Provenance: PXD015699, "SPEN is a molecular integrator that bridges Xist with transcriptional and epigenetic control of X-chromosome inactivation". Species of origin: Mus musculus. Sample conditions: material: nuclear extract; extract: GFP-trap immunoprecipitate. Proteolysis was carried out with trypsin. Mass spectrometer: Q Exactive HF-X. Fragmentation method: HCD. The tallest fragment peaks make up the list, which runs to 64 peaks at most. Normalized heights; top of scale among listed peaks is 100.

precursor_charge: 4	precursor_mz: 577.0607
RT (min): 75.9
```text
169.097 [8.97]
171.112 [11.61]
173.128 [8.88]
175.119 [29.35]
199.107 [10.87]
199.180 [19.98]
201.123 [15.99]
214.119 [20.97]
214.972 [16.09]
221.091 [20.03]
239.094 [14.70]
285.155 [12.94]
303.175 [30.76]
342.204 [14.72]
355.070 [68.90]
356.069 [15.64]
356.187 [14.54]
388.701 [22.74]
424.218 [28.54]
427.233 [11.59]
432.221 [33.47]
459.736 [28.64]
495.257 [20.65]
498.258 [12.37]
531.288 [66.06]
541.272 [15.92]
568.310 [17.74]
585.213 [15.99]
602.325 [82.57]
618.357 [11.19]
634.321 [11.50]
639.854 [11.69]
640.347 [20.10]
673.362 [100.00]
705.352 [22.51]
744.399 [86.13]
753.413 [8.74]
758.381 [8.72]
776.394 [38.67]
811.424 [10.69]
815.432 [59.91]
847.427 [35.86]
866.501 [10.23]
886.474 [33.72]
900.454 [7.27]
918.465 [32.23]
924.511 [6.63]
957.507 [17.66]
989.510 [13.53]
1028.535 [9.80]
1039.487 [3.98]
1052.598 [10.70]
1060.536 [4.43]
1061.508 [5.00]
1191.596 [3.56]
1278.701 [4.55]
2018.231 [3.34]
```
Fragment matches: b2 = 171.112, y2-NH3 = 201.123, y6+++ = 214.119, y5 = 541.272, y12++ = 639.854, y6 = 640.347, y7 = 753.413, y8 = 866.501, y10 = 1052.598, y12 = 1278.701
Rank 1: GIMQLVGQAEPESVLLVHGEAK (confidence 0.90)
Mods: none
Elemental formula: C101H169N27O32S
Error: -0.5 ppm
Share of listed intensity explained: 10%
Bonds covered: 7 of 21
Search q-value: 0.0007
Precursor neutral mass: 2304.214 Da